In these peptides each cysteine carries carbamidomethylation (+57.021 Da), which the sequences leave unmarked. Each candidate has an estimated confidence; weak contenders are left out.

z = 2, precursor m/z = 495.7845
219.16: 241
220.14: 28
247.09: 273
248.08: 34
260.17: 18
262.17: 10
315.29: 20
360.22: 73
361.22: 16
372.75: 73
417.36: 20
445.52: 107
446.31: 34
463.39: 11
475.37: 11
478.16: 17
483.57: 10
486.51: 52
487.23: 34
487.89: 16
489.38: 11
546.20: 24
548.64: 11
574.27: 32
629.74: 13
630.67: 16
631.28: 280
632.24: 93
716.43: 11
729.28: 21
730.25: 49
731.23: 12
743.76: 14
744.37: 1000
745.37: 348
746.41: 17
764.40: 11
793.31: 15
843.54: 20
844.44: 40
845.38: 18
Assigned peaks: 574.27 [y5] | 631.28 [y6] | 744.37 [y7] | 372.75 [y7++] | 843.54 [y8] | 247.09 [b2] | 360.22 [b3] | 417.36 [b4] | 546.20 [b5] | 844.44 [b8] | 219.16 [a2] | 361.22 [b3 iso1] | 632.24 [y6 iso1] | 745.37 [y7 iso1] | 845.38 [b8 iso1]
Leading candidate: FVLGEGLQK
Confidence: secure
Modified residues: none
Precursor mass error: -0.1 ppm
Matched intensity: 81%
Organism: Ceratopteris richardii
Residues whose order the peaks leave open: G6-Q8

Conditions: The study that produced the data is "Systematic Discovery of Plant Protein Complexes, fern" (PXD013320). The sample derives from Ceratopteris richardii. Sample conditions: run type: fraction series; material: frond extract; extract: native extract, size exclusion chromatography. Digestion: trypsin. Mass spectrometer: Orbitrap Fusion. Low-resolution MS/MS; allow 0.5 m/z on fragment masses.